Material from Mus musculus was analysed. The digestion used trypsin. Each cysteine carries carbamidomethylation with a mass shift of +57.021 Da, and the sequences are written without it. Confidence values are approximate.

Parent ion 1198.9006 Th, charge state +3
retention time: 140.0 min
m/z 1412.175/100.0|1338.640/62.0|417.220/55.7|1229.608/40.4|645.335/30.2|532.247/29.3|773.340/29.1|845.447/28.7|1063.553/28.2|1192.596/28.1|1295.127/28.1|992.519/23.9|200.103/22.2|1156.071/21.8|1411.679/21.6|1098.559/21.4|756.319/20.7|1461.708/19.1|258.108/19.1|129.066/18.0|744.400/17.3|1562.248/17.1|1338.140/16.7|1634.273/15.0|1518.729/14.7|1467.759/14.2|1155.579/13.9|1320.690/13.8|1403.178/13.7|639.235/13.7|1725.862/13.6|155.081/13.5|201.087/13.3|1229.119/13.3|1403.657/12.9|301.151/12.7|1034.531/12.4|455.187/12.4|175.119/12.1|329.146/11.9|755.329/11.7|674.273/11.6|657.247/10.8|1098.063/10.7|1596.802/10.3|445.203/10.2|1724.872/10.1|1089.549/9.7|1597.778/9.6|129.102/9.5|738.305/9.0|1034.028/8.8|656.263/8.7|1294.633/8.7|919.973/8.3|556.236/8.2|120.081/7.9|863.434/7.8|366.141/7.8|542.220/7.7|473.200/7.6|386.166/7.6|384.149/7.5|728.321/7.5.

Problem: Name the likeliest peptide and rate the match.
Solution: AGAEGSSNVFSMFDQTQIQEFKEAFTVIDQNR (0.99)

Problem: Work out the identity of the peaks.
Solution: 417.220 = y3, 645.335 = y5, 532.247 = y4, 773.340 = b9, 845.447 = y7, 1063.553 = y9, 1192.596 = y10, 992.519 = y8, 200.103 = b3, 1411.679 = y23++, 1098.559 = y18++ M+1, 756.319 = b9-NH3, 258.108 = int QE, 129.066 = b2, 744.400 = y6, 1338.140 = y22++, 1467.759 = y12, 1155.579 = y19++, 1320.690 = y11, 1725.862 = y14 M+1, 201.087 = int AE, 301.151 = a4, 1034.531 = y17++ M+1, 455.187 = b6-H2O, 175.119 = y1, 329.146 = b4, 755.329 = b9-H2O, 674.273 = b8, 657.247 = b8-NH3, 1098.063 = y18++, 1596.802 = y13, 445.203 = a6, 1724.872 = y14, 1089.549 = y18-NH3++, 1034.028 = y17++, 656.263 = b8-H2O, 1294.633 = y21++, 120.081 = imm. F, 542.220 = b7-H2O, 473.200 = b6, 386.166 = b5

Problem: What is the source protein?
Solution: Myosin regulatory light chain 11 (Myl11, P97457), residues 10 to 41.

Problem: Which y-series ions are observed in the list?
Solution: y1, y3, y4, y5, y6, y7, y8, y9, y10, y11, y12, y13, y14, y17, y18, y19, y21, y22 and y23.